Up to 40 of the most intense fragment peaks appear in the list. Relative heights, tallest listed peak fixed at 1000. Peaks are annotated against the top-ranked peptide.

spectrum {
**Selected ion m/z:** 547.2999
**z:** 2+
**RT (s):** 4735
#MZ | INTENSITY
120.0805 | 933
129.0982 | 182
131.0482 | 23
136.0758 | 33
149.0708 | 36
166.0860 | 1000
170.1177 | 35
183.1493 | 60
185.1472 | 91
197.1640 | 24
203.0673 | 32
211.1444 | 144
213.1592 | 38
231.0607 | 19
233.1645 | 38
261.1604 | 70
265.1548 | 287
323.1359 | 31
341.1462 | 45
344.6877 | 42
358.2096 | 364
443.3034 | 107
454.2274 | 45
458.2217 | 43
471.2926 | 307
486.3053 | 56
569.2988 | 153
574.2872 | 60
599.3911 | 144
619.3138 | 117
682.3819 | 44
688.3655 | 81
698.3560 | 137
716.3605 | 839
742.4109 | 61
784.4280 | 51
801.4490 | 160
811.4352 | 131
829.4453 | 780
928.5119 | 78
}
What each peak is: y1 +F at 166.09 | y2 +V at 265.15 | b2 +DD at 231.06 | b6 at 716.36 | b7 +L at 829.45 | b8 +V at 928.51 | b3-H2O at 341.15 | b6-H2O at 698.36 | b7-H2O at 811.44 | a2 at 203.07 | a6 at 688.37 | a7 at 801.45 | PL-CO internal at 183.15 | PL internal at 211.14 | LV internal at 213.16 | LF-CO internal at 233.16 | LF internal at 261.16 | PLF internal at 358.21 | PLFL internal at 471.29 | KPLF internal at 486.31 | Imm-F at 120.08
Peptide call: DDKPLFLVF
ID confidence: 99%
Modified residues: none
Share of listed intensity explained: 81%
Bonds covered: 4 of 8
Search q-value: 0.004
Observed mass: 1092.585 Da

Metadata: Proteins were digested with trypsin.